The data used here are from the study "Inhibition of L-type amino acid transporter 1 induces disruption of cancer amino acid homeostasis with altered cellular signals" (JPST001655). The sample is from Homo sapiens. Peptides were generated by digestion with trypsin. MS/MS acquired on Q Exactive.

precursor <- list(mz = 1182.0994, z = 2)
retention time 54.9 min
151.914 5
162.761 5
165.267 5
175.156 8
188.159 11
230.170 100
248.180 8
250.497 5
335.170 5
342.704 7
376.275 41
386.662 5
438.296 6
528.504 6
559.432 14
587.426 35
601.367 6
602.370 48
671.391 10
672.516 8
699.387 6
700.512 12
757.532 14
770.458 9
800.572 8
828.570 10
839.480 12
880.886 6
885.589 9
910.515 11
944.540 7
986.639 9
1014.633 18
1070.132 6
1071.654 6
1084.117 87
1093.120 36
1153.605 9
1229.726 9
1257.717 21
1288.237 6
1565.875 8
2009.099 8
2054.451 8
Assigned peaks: 376.275: y1, 602.370: y3, 587.426: b1, 700.512: b2, 757.532: b3, 828.570: b4, 885.589: b5, 1014.633: b6, 1071.654: b7, 1257.717: b9, 671.391: y4-98, 770.458: y5-98, 699.387: b11-98^2, 559.432: a1, 672.516: a2, 800.572: a4, 986.639: a6, 1229.726: a9, 230.170: whole tag
Leading candidate: (tmt)-K(tmt)LGAGEGGEAS(ph)VS(ph)PEK(tmt) (prob. 99%)
PTMs: a TMT 6/10/11-plex tag on the N-terminus, a TMT 6/10/11-plex tag on K1, phosphorylation on S11, phosphorylation on S13 and a TMT 6/10/11-plex tag on K16
Error: +2.2 ppm
Bond coverage: 10 of 15
Measured neutral mass: 2362.184 Da
Order taken from the database: G8-E9, A10-S13, P14-E15